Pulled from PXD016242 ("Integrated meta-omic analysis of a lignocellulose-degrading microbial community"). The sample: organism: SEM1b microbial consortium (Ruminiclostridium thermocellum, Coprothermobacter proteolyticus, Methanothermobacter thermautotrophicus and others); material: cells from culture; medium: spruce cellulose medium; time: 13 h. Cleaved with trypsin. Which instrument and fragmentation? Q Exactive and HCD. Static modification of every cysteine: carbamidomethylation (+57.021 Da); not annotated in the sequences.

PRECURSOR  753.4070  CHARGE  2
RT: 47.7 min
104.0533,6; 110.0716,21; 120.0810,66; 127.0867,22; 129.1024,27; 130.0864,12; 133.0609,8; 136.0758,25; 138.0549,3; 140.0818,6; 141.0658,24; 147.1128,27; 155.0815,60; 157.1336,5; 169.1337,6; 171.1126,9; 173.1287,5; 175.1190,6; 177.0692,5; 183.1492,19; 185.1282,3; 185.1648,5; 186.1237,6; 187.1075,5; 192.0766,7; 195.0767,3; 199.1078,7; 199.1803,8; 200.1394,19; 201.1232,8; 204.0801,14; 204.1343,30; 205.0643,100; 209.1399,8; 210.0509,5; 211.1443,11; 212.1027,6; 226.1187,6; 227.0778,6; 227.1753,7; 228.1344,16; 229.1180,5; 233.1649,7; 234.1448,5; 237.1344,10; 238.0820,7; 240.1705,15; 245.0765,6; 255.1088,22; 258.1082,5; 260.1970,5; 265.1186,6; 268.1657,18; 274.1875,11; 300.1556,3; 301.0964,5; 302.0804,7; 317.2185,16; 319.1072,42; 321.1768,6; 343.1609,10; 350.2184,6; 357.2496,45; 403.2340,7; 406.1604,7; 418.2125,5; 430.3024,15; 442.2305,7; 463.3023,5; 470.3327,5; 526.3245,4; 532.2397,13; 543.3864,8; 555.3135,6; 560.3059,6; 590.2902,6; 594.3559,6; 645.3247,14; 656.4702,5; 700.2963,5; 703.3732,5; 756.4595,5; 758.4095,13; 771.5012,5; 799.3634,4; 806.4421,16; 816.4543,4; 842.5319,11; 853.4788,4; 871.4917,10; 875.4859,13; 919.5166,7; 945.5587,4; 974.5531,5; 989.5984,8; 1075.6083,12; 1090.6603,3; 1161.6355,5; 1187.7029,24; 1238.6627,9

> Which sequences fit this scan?
M(+15.99)GNPTFAN(+0.98)IILLGK, very high

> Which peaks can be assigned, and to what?
147.11 → y1
204.13 → y2
317.22 → y3
430.30 → y4
543.39 → y5
656.47 → y6
771.50 → y7
842.53 → y8
989.60 → y9
1090.66 → y10
1187.70 → y11
594.36 → y11^2
205.06 → b2
319.11 → b3
129.10 → y1-H2O
130.09 → y1-NH3
186.12 → y2-H2O
187.11 → y2-NH3
141.07 → b2-CH4SO
255.11 → b3-CH4SO
301.10 → b3-H2O
302.08 → b3-NH3
177.07 → a2
300.16 → AN(+0.98)I internal
532.24 → PTFAN(+0.98) internal
645.32 → PTFAN(+0.98)I internal
104.05 → M immonium
120.08 → F immonium

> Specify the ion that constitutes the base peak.
The peak at m/z 205.0643 belongs to b2, i.e. the first 2 residues (MG), charge 1+.